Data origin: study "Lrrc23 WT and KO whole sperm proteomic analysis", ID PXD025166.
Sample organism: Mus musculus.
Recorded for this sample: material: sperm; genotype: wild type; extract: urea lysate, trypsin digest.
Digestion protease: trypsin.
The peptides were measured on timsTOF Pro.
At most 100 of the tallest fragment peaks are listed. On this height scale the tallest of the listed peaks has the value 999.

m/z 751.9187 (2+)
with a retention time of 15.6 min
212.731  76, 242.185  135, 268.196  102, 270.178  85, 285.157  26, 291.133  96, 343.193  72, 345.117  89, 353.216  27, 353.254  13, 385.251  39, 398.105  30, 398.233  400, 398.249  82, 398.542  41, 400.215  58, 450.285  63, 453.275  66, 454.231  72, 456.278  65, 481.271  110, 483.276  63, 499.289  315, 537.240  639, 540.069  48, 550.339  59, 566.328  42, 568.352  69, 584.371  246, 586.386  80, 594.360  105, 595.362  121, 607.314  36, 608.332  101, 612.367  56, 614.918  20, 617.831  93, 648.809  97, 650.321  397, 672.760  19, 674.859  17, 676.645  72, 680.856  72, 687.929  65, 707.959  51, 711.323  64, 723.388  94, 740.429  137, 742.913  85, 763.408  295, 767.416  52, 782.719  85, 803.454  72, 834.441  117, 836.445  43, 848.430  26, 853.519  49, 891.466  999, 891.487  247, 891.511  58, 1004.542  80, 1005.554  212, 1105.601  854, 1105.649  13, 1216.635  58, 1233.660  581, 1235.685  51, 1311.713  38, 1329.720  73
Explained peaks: 537.240 y4, 650.321 y5, 763.408 y6, 834.441 y7, 891.466 y8, 1004.542 y9, 1105.601 y10, 1233.660 y11, 270.178 b2, 398.233 b3, 499.289 b4, 612.367 b5, 740.429 b7, 853.519 b8, 1216.635 y11-NH3, 608.332 y11-H2O(2+), 1329.720 y12-NH3, 481.271 b4-H2O, 594.360 b5-H2O, 723.388 b7-NH3, 1311.713 b12-NH3, 242.185 a2, 584.371 a5, 742.913 prec-H2O(2+), 343.193 internal-LQT, 400.215 internal-QTLG, 456.278 internal-LQTL
Interpretation: (cam)-VLQTLGALLTTC(cam)R
Match probability: 0.70
Also possible: none close